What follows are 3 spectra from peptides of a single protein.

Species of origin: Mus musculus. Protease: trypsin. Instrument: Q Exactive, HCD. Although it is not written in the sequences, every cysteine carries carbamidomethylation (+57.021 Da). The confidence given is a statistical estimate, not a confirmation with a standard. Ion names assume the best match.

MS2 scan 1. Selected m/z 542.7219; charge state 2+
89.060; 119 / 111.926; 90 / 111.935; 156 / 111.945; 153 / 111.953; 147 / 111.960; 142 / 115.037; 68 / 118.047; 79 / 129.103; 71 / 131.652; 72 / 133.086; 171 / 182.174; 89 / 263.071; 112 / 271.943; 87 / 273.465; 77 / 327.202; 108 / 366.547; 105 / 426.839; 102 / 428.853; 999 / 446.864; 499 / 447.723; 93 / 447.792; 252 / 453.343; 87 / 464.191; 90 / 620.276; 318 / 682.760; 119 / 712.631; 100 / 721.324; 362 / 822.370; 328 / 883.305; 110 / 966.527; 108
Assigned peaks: b(2) (263.071); y(3) (464.191); y(5) (620.276); y(6) (721.324); y(7) (822.370)
Top candidate: M[+15.9949]DTTGVECR
Confidence: 0.99

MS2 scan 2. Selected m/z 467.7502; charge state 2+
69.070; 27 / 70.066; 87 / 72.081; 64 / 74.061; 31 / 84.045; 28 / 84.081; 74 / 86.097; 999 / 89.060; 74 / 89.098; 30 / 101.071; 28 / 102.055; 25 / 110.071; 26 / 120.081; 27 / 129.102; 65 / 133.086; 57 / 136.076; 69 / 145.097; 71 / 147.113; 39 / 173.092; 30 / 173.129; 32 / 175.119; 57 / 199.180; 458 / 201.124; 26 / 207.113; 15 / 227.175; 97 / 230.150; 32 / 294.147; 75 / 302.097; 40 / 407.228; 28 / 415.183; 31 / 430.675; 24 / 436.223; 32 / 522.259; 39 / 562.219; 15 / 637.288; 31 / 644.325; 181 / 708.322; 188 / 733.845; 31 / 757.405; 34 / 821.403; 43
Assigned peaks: Imm-K-17 (84.081); Imm-L/I (86.097); y(1)-18 (129.102); y(1) (147.113); a(2) (199.180); b(2) (227.175); y(2)-64 (230.150); y(2) (294.147); ADD internal (302.097); y(3) (407.228); IADD internal (415.183); y(4) (522.259); y(5) (637.288); y(6)-64 (644.325); y(6) (708.322); y(7)-64 (757.405); y(7) (821.403)
Top candidate: IIADDLM[+15.9949]K
Confidence: 0.99

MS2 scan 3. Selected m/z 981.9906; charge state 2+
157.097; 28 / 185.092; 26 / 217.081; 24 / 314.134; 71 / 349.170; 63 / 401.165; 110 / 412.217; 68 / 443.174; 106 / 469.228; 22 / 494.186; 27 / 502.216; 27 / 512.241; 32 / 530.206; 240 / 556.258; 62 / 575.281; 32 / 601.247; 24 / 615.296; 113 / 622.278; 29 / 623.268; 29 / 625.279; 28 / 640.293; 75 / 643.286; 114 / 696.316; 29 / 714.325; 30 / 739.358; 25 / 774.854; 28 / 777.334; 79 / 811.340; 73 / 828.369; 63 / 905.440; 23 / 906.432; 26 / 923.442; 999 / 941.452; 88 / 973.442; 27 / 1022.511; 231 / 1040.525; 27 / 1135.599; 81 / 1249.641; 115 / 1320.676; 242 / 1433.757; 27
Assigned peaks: a(2) (157.097); b(2) (185.092); TD internal (217.081); PTD internal (314.134); y(3) (349.170); b(4) (401.165); PSVQ internal (412.217); PTDE internal (443.174); QYSD internal (494.186); a(5) (502.216); b(5) (530.206); PTDEI internal (556.258); PSVQY internal (575.281); a(6) (615.296); y(5)-18 (622.278); y(5)-17 (623.268); b(6)-18 (625.279); y(5) (640.293); b(6) (643.286); b(7)-18 (696.316); b(7) (714.325); y(6) (739.358); b(8)-17 (811.340); b(8) (828.369); y(8)-18 (905.440); y(8) (923.442); b(9) (941.452); y(9) (1022.511); b(10) (1040.525); y(10) (1135.599); y(11) (1249.641); y(12) (1320.676); y(13) (1433.757)
Top candidate: SPTDEIANLVPSVQYSDK
Confidence: 0.99

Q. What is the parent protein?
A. Adenylate cyclase type 9 (Adcy9, P51830).

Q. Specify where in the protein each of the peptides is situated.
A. IIADDLMK (341-348), MDTTGVECR (1197-1205), SPTDEIANLVPSVQYSDK (1273-1290).

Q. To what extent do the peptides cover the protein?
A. They account for 35 of the protein's 1353 residues (3%).